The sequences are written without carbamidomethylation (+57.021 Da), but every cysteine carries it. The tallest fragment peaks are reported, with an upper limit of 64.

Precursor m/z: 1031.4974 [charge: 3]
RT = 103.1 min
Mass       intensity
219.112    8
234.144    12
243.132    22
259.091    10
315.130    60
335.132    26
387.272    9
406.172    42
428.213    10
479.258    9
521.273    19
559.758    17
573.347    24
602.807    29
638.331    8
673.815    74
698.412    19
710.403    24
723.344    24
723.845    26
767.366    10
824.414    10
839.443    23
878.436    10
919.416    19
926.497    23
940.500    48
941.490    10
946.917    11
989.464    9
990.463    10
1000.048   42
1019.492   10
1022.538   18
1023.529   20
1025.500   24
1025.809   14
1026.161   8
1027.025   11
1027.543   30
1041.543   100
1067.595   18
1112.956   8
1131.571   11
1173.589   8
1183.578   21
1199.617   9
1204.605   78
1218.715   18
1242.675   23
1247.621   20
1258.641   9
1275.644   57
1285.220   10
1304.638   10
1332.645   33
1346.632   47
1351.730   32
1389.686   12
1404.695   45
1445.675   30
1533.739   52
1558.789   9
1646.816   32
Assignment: NAEIGNKDFELDVLEEAYTTEHWLVR picked at isotope +1 (0.90)
Molecular formula: C138H207N35O46; Calculated monoisotopic mass: 3090.4934 Da; Share of listed intensity explained: 65%; Source protein: Dolichyl-diphosphooligosaccharide--protein glycosyltransferase subunit STT3A (STT3A, P46977); Location: 665-690; Order taken from the database: N1-E3, G5-F9, L11-D12, L24-R26
What each peak is:
243.132  internal-EI
259.091  internal-EE
315.130  b3
387.272  y3
428.213  b4
521.273  y8^2
559.758  b10^2
573.347  y4
602.807  y9^2
638.331  y10^2
673.815  b12^2
710.403  y5
723.344  b13^2
723.845  b13^2 iso1
767.366  y12^2
839.443  y6
940.500  y7
989.464  b9
990.463  b9 iso1
1023.529  y8-18
1025.500  parent-17^3
1041.543  y8
1204.605  y9
1258.641  y10-17
1275.644  y10
1332.645  y22^2
1346.632  b12
1404.695  y11
1445.675  b13
1533.739  y12
1558.789  b14
1646.816  y13

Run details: Taxonomy: Homo sapiens. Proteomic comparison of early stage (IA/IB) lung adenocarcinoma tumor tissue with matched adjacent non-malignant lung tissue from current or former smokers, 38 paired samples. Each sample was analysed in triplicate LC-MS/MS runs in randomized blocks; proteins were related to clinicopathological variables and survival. Sample details: material: lung tissue; clinical group: adjacent non-malignant lung tissue; method: nanoLC-MS/MS, Q Exactive Plus, data-dependent, label-free. Protease used: trypsin. The experiment used HCD for fragmentation.